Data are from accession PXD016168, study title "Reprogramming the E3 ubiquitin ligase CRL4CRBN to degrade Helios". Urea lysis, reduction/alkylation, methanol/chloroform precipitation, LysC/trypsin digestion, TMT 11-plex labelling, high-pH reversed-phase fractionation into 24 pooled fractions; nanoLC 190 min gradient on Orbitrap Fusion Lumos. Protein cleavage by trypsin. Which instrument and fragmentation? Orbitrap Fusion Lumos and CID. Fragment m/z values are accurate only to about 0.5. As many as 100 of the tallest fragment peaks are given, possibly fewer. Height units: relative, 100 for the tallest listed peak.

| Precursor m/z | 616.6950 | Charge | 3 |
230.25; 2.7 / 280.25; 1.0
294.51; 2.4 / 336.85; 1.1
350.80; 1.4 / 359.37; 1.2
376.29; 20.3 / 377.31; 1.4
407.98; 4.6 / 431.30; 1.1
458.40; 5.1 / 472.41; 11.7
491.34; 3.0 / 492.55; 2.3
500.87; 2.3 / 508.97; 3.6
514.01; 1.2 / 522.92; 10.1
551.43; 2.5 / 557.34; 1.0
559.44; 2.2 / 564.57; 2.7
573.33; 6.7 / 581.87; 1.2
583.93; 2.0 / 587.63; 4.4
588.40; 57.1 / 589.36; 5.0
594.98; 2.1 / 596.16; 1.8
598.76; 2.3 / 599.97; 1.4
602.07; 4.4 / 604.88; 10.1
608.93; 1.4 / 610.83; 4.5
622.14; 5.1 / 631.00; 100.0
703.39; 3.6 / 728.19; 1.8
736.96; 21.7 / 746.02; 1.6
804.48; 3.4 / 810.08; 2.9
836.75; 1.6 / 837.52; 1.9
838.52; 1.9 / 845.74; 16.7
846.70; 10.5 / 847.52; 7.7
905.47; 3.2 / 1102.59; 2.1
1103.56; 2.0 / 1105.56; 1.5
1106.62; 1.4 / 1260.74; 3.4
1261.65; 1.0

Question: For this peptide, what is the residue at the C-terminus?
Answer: K, lysine.

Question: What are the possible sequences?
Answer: (tmt)-K(tmt)LNETTDPDK(tmt) - 0.99

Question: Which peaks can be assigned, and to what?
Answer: y1 at 376.29, y1 M+1 at 377.31, b3++ at 407.98, b4++ at 472.41, y2 at 491.34, y7-H2O++ at 508.97, b5++ at 522.92, a1 at 559.44, b6-H2O++ at 564.57, b6++ at 573.33, y3 at 588.40, y3 M+1 at 589.36, precursor-H2O+++ at 610.83, b7++ at 631.00, y4 at 703.39, b9++ at 736.96, y5 at 804.48, y6 at 905.47, b7 at 1260.74